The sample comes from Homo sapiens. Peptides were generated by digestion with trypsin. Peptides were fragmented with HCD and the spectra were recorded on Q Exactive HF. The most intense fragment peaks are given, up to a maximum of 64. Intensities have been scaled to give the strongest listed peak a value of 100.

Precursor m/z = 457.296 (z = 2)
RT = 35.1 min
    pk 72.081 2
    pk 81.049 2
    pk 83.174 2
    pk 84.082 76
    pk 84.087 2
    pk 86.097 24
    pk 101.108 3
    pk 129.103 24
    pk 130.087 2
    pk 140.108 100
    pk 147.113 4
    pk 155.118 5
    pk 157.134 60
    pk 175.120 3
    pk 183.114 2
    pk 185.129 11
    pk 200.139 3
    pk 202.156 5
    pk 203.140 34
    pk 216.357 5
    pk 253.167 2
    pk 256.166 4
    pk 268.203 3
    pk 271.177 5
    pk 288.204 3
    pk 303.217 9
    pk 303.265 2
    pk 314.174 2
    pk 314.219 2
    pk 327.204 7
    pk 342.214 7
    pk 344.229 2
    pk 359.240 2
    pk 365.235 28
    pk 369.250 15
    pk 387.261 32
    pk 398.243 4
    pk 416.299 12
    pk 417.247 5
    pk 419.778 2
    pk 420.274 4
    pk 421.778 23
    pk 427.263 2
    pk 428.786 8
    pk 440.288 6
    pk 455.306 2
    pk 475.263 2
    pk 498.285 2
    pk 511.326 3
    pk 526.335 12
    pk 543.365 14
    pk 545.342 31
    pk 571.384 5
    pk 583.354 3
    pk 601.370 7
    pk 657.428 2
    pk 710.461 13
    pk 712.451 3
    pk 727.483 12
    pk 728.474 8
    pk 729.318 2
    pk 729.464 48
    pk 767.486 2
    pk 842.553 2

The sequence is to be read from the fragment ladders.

The precursor ion (m/z 457.296, charge 2+) has a neutral mass of 912.577 Da.

y series | from C-terminus | start H2O + H+ (19.018):
y1 147.113: +128.095 = K
y2 303.217: +156.104 = R
y3 416.299: +113.082 = L/I
y4 545.342: +129.043 = E
y(n) 729.464: +184.122 = a gap that could be A + L/I
y(n) 842.553: +113.089 = L/I
Gap from the last y ion to MH+: 71.03 = A

b ladder, starting at 1.007 for a proton, read from the N-terminus:
b2 185.129: +184.122 = a gap that could be A + L/I
b(n) 369.250: +184.121 = a gap that could be A + L/I
b(n) 767.486: +398.236 = an unread stretch
Final b -> MH+ less water: 128.09 = K

From these steps alone: AL<184.121>ELRK. Read L as L or I.

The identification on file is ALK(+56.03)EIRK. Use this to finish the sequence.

The gap of 184.121 is K(+56.03), calculated 184.121.
Its calculated mass is 912.576 Da, and the precursor gives 912.577.

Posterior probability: 90%
Peak annotations: 84.082 (Imm-K-NH3) | 157.134 (a2) | 729.464 (y5) | 545.342 (y4) | 365.235 (y5(2+)) | 86.097 (Imm-L/I) | 129.103 (y1-H2O) | 421.778 (y6(2+)) | 369.250 (b3) | 416.299 (y3) | 185.129 (b2) | 303.217 (y2) | 147.113 (y1) | 101.108 (Imm-K) | 583.354 (internal-K(+56.03)EIR) | 767.486 (b6) | 130.087 (y1-NH3) | 842.553 (y6)